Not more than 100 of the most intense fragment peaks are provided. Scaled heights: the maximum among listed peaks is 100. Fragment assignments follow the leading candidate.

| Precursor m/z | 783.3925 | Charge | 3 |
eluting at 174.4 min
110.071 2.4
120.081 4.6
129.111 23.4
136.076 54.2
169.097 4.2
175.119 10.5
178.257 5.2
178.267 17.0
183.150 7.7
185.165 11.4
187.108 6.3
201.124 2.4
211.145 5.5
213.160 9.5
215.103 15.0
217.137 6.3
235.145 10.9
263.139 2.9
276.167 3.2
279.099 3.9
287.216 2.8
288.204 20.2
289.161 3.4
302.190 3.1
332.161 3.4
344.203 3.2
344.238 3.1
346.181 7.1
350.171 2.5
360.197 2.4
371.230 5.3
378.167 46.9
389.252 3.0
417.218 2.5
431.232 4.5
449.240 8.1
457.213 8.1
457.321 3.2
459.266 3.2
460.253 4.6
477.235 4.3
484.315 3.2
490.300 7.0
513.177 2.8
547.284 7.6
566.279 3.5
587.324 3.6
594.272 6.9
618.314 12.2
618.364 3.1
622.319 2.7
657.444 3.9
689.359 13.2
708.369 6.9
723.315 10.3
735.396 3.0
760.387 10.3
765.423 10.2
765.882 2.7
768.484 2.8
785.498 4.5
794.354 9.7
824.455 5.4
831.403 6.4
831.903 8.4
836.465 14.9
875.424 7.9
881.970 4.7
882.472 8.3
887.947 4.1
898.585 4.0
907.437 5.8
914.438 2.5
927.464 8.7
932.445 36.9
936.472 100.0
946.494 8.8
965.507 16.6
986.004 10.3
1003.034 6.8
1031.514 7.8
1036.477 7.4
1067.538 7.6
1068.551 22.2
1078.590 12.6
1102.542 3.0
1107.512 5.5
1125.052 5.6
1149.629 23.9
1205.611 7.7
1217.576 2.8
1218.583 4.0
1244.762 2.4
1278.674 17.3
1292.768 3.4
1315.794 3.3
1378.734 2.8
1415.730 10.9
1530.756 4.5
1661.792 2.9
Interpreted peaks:
  110.071 immonium H
  120.081 immonium F
  136.076 immonium Y
  175.119 y1
  183.150 PI-CO internal
  187.108 a2
  211.145 PI internal
  215.103 b2
  235.145 YV-CO internal
  263.139 YV internal
  276.167 y2
  279.099 DY internal
  350.171 a3
  378.167 b3
  389.252 y3
  449.240 a4
  457.213 PIMD internal
  477.235 b4
  490.300 y4
  513.177 MDHE internal
  594.272 PIMDH internal
  618.364 y5
  708.369 y12++
  723.315 PIMDHE internal
  765.423 y6
  765.882 y13++
  831.403 y14++
  831.903 y14++ iso1
  836.465 y7
  887.947 y15++
  927.464 y16-H2O++
  936.472 y16++
  965.507 y8
  986.004 y17++
  1067.538 y18++
  1078.590 y9
  1125.052 y19++
  1149.629 y10
  1278.674 y11
  1415.730 y12
  1530.756 y13
  1661.792 y14
Best match: VDYVPIMDHEALEAFQTLTR
Confidence in the match: firm, 99%
PTMs: none; Molecular formula: C105H162N26O33S; Share of listed intensity explained: 56%; Bond coverage: 19 of 19; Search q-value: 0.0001; From protein: Tryptophan synthase beta chain (trpB, Q2KE82); Position in protein: 334-353; Taxon: Rhizobium etli; Measured neutral mass: 2347.156 Da; Residues the ladder does not order: none

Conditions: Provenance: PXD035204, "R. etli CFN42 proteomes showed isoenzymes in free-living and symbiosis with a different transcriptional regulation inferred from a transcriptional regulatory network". The biological source of the sample is Rhizobium etli CFN 42. The sample: strain: CFN42; material: free-living cells; setting: free-living culture; time: 6 h growth; medium: minimal medium with ammonium chloride and succinate. enzyme=trypsin. Spectra from LTQ, fragmentation method HCD.